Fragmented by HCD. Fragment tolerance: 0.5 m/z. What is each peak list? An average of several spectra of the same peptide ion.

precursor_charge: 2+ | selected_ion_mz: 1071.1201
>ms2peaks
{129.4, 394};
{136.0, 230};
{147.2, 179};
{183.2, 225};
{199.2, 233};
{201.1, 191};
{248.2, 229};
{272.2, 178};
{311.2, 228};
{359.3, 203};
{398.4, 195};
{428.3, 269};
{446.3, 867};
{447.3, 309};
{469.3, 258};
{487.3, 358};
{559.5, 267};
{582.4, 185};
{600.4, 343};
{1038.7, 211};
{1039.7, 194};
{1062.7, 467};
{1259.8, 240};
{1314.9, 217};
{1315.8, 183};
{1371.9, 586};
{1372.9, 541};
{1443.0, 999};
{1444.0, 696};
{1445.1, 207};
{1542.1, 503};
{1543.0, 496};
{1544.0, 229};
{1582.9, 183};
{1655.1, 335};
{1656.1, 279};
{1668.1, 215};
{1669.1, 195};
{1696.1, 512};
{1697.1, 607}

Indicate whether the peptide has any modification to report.
No modification to report.

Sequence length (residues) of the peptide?
20 residues in total.

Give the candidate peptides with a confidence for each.
EAQSALVAGYLRPLLLPTTK
Probability: 99%
Other possibilities: none in contention

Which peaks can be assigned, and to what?
136.0: immonium Y; 147.2: y1; 183.2: b2-18; 201.1: b2; 248.2: y2; 311.2: b3-18; 398.4: b4-18; 428.3: y4-18; 446.3: y4; 447.3: y4+i; 469.3: b5-18; 487.3: b5; 559.5: y5; 582.4: b6-18; 600.4: b6; 1038.7: y9; 1259.8: b12; 1314.9: y11; 1315.8: y11+i; 1371.9: y12; 1372.9: y12+i; 1443.0: y13; 1444.0: y13+i; 1542.1: y14; 1543.0: y14+i; 1582.9: b15; 1655.1: y15; 1656.1: y15+i; 1668.1: a16; 1696.1: b16; 1697.1: b16+i

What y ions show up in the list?
y1, y2, y4, y5, y9, y11, y12, y13, y14 and y15.

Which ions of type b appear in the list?
b2, b5, b6, b12, b15 and b16.

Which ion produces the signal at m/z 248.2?
Ion y2 is the peak at m/z 248.2: the last 2 residues (TK), charge 1+.